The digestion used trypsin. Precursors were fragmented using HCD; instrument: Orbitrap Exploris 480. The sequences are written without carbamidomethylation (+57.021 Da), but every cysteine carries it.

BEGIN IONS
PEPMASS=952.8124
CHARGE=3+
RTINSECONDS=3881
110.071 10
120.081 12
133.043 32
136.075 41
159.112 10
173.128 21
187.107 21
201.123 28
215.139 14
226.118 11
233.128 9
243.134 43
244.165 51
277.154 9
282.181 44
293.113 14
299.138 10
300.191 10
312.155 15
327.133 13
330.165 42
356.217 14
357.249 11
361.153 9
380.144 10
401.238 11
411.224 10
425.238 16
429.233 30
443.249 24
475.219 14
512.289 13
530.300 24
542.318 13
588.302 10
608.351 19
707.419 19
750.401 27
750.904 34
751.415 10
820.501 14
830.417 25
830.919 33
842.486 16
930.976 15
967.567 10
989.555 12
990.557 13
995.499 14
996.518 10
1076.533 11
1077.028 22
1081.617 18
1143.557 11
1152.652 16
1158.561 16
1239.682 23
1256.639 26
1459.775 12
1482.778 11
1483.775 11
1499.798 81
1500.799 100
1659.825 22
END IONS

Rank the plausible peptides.
VSLELYYESLCPYSANFIVNHLPK, probability 99%

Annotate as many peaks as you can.
110.071 -> imm H, 120.081 -> imm F, 133.043 -> imm C(cam), 136.075 -> imm Y, 159.112 -> a(2), 173.128 -> internal SL-CO, 187.107 -> b(2), 201.123 -> internal SL, 215.139 -> internal LE-CO, 243.134 -> internal LE, 244.165 -> y(2), 277.154 -> internal LY, 282.181 -> b(3)-H2O, 293.113 -> internal YE, 299.138 -> internal YY-CO, 300.191 -> b(3), 312.155 -> internal SLE-H2O, 327.133 -> internal YY, 330.165 -> internal SLE, 356.217 -> internal LEL, 357.249 -> y(3), 361.153 -> internal SLC, 380.144 -> internal YES, 401.238 -> a(4), 411.224 -> b(4)-H2O, 429.233 -> b(4), 443.249 -> internal SLEL, 542.318 -> b(5), 608.351 -> y(5), 707.419 -> y(6), 750.401 -> y(13)++, 750.904 -> y(13)++ 13C, 820.501 -> y(7), 830.417 -> y(14)++, 830.919 -> y(14)++ 13C, 967.567 -> y(8), 1076.533 -> y(18)++, 1077.028 -> y(18)++ 13C, 1081.617 -> y(9), 1152.652 -> y(10), 1239.682 -> y(11), 1482.778 -> y(13)-NH3, 1483.775 -> y(13)-NH3 13C, 1499.798 -> y(13), 1500.799 -> y(13) 13C, 1659.825 -> y(14)

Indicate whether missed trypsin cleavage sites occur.
It has none.

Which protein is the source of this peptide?
Gamma-interferon-inducible lysosomal thiol reductase (C6TCF1, Glycine max), residues 25 to 48; the same sequence is also encoded elsewhere (other genes: 1).

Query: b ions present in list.
b2, b3, b4 and b5.

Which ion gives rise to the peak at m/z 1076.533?
The ion observed at m/z 1076.533 is y(18)++. It represents the last 18 residues (YESLCPYSANFIVNHLPK), charge 2+.